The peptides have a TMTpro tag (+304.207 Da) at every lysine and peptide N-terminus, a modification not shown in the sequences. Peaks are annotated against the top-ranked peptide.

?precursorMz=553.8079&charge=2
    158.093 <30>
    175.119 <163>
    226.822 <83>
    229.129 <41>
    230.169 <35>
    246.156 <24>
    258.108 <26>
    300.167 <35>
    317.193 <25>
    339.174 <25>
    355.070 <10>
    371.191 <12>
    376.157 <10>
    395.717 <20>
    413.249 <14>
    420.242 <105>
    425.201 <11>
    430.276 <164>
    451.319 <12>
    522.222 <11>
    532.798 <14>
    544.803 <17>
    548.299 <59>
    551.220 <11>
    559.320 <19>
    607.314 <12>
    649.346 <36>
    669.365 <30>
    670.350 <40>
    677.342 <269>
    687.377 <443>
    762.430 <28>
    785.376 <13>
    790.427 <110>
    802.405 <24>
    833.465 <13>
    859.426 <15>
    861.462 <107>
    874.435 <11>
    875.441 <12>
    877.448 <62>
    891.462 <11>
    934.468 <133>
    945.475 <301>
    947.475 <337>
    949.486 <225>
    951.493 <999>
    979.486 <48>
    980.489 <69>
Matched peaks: 687.377 y6; 677.342 b3; 430.276 y4; 175.119 y1; 790.427 b4; 861.462 b5; 420.242 b1; 548.299 b2; 229.129 y2-NH3; 670.350 y6-NH3; 649.346 a3; 300.167 y3-NH3; 158.093 y1-NH3; 669.365 y6-H2O; 762.430 a4; 317.193 y3; 246.156 y2; 559.320 y5; 544.803 parent-H2O++; 413.249 y4-NH3; 833.465 a5; 371.191 int QEL
Top hit: DQELAAR
Match confidence: 0.65
Alternative assignments: DQEIAAR, probability 0.35
Mass alone cannot separate the I and L versions.

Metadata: The digest was prepared with trypsin. Note that the instrument was Orbitrap Fusion Lumos.